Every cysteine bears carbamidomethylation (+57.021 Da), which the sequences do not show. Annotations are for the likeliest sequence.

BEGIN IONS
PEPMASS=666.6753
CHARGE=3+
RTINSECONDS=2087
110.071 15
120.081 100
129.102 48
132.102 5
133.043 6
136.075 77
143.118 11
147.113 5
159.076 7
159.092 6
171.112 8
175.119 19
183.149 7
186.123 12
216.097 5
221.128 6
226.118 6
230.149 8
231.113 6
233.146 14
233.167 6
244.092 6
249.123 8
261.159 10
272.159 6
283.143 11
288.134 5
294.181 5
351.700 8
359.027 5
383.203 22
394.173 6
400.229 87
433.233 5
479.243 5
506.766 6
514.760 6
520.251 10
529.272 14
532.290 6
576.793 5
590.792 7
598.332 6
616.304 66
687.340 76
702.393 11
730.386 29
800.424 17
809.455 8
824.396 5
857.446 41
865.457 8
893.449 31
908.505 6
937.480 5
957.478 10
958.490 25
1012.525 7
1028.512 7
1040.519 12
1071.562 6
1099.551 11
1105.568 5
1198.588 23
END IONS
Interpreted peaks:
| m/z | ion |
|---|---|
| 120.081 | imm F |
| 400.229 | y4 |
| 136.075 | imm Y |
| 687.340 | y7 |
| 616.304 | y6 |
| 857.446 | y9 |
| 893.449 | b7 |
| 730.386 | b6 |
| 958.490 | y10 |
| 1198.588 | b10 |
| 383.203 | y4-NH3 |
| 175.119 | y1 |
| 800.424 | y8 |
| 529.272 | y5 |
| 1040.519 | b8 |
| 143.118 | internal GL-CO |
| 702.393 | a6 |
| 520.251 | b4 |
| 865.457 | a7 |
| 249.123 | b2 |
| 171.112 | internal GL |
| 590.792 | b10-H2O++ |
| 159.076 | internal TG |
| 1012.525 | a8 |
| 272.159 | internal TGL |
| 231.113 | b2-H2O |
| 221.128 | a2 |
| 226.118 | internal PGA |
| 1105.568 | y11 |
Best candidate: FTRDPIYFTGLASEPGAR
How sure: near certain
Modified residues: none | Molecular formula: C91H136N24O27 | Precursor mass error: +1.7 ppm | Explained intensity: 72% | Bonds covered: 12 of 17 | Organism: Homo sapiens | Order taken from the database: F1-T2, R3-D4, P5-I6, P15-A17

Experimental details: Species of origin: Homo sapiens. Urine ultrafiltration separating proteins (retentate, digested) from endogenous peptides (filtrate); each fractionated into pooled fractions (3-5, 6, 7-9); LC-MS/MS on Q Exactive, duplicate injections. Experimental condition: material: urine; clinical group: healthy; extract: protein fraction (ultrafiltration retentate, digested); fraction: fraction 6; method: LC-MS/MS, Q Exactive. Fragmentation type: HCD.